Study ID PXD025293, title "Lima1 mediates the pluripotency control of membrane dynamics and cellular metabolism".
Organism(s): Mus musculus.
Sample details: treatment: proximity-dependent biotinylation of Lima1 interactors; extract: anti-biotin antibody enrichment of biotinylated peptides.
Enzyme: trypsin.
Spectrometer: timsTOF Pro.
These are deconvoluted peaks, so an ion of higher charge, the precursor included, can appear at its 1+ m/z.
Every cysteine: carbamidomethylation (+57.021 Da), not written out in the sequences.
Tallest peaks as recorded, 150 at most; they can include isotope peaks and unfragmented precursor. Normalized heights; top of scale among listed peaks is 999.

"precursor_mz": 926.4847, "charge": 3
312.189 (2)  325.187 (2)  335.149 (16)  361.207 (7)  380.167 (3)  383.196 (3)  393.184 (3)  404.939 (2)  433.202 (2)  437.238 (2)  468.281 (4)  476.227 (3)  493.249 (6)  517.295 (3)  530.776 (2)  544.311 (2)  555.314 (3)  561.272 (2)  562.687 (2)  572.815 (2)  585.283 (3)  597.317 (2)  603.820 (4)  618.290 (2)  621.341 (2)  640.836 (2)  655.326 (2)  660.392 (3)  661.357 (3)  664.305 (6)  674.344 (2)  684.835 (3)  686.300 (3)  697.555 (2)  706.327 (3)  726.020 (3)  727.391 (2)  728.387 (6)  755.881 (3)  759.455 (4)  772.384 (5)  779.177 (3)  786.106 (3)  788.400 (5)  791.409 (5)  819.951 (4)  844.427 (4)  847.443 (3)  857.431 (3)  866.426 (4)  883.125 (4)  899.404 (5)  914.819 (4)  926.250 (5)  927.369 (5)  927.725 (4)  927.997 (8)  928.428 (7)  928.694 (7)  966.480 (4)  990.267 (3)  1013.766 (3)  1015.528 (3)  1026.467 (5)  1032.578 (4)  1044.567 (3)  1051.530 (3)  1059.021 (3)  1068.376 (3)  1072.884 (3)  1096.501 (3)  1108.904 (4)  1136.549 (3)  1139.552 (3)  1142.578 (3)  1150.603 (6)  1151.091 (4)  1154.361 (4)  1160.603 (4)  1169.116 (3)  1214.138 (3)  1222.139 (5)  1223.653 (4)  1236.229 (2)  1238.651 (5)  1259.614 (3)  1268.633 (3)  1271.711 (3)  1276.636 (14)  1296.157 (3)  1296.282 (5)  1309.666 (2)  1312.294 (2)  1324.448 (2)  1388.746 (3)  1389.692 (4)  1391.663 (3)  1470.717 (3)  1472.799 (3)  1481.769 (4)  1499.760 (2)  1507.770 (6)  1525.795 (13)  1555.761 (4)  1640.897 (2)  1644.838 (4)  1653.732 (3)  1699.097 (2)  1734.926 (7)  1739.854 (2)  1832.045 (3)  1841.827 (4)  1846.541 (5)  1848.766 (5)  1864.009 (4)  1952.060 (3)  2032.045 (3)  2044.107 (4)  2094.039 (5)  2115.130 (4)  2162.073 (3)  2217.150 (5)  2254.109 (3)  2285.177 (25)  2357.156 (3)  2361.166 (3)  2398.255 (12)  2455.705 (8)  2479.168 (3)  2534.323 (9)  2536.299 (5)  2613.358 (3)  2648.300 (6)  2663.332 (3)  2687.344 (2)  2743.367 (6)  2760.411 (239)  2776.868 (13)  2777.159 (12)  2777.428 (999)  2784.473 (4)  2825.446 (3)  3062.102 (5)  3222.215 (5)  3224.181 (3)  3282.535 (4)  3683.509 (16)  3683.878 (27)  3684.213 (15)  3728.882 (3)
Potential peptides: {"QNHIHGTLLQVFHLLQAYITDCR": "toss-up, 60%"}
Assignments: 335.149 -> y2, 380.167 -> b3, 476.227 -> b4-NH3, 493.249 -> b4, 561.272 -> y9-H2O 2+, 621.341 -> b11 2+, 664.305 -> y5, 819.951 -> b14 2+, 1026.467 -> y8, 1139.552 -> y9, 1222.139 -> b21 2+, 1223.653 -> b11-H2O, 1388.746 -> b12, 1389.692 -> y11, 1507.770 -> b13-H2O, 1525.795 -> b13, 1734.926 -> b15-NH3, 2285.177 -> y19, 2398.255 -> y20, 2777.428 -> parent